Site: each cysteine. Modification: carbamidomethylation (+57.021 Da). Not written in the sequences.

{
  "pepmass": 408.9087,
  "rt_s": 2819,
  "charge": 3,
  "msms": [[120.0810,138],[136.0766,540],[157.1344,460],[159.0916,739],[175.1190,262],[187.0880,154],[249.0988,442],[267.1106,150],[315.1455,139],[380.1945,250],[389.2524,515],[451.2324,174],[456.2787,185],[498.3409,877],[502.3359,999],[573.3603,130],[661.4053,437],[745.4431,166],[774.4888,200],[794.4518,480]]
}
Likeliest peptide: AIEHIYPLIR
Probability correct: 99%
Other candidates: none
PTMs: none; Protein match: Putative pyruvate, phosphate dikinase regulatory protein (BruAb1_2042, Q57AJ1); Location: 37-46; Residues the ladder does not order: A1-E3, P7-I9
Peak identities:
136.0766,immonium Y
157.1344,a2
175.1190,y1
249.0988,internal EH-H2O
267.1106,internal EH
380.1945,internal IEH
451.2324,b4
456.2787,y7++
498.3409,y4
661.4053,y5
774.4888,y6

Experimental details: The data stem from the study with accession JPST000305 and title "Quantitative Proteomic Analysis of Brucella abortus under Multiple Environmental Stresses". The sample originates from Brucella abortus. The proteins had been digested by trypsin. Mass spectrometer used: Q Exactive.